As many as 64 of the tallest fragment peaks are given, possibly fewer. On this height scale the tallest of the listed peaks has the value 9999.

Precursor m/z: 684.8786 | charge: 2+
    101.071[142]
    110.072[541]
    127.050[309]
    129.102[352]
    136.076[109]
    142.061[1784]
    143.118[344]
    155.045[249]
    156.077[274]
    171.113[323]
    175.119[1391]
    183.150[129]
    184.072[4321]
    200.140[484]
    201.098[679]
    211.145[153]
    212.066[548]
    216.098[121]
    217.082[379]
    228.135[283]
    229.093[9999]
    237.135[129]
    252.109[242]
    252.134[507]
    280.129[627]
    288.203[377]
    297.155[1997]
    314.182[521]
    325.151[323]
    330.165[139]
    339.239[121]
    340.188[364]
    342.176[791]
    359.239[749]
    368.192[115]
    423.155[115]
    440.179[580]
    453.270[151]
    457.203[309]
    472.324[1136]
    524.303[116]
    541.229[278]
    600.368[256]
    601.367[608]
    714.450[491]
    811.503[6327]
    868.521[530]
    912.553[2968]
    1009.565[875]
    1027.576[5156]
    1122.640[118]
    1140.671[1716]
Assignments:
175.119  y1
288.203  y2
359.239  y3
472.324  y4
601.367  y5
714.450  y6
811.503  y7
912.553  y8
1027.576  y9
1140.671  y10
229.093  b2
342.176  b3
457.203  b4
1009.565  y9-H2O
212.066  b2-NH3
325.151  b3-NH3
440.179  b4-NH3
541.229  b5-NH3
201.098  a2
314.182  a3
183.150  int. PL-CO
200.140  int. NI-CO
211.145  int. PL
217.082  int. DT
228.135  int. NI
330.165  int. IDT
340.188  int. PLE
453.270  int. PLEL
Assignment: (cam)-GNIDTPLELAIR
Confidence in the match: very low, 30%

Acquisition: The sample under study is from Verticillium dahliae JR2. Experimental condition: strain: JR2; material: mycelium; medium: potato dextrose medium; time: 5 days growth; extract: GFP-Trap pull-down eluate. The peptides come from proteins digested with trypsin. Acquisition instrument: Q Exactive HF. Where isotope peaks gave a fragment's charge, it was converted to its singly charged m/z.